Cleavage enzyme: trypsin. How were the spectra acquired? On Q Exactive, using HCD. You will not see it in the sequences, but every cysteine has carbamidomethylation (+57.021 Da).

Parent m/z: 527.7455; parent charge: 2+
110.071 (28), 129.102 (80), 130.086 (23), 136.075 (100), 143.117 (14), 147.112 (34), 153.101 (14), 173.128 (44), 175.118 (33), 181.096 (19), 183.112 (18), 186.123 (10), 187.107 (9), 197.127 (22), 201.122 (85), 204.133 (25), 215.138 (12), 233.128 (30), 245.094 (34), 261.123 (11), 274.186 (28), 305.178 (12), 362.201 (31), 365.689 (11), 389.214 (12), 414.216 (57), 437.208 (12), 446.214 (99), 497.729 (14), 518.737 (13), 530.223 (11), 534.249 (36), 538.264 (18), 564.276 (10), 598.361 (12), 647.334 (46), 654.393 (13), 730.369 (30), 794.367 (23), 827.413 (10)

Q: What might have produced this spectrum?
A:
1) YPM[Oxidation]LGDGTGK (secure, 99%)

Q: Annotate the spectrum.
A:
mz,ion
129.102,y(1)-H2O
130.086,y(1)-NH3
136.075,imm. Y
147.112,y(1)
186.123,y(2)-H2O
187.107,y(2)-NH3
204.133,y(2)
233.128,a(2)
245.094,PM[Oxidation] internal
261.123,b(2)
305.178,y(3)
362.201,y(4)
414.216,y(9)-CH4SO++
437.208,y(9)-H2O++
446.214,y(9)++
518.737,prec-H2O++
530.223,PM[Oxidation]LGD internal
534.249,y(6)
647.334,y(7)
730.369,y(8)-CH4SO
794.367,y(8)

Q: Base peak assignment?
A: The signal at m/z 136.075 corresponds to imm. Y, namely the immonium ion of tyrosine.

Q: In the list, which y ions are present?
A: y1, y2, y3, y4, y6, y7, y8 and y9.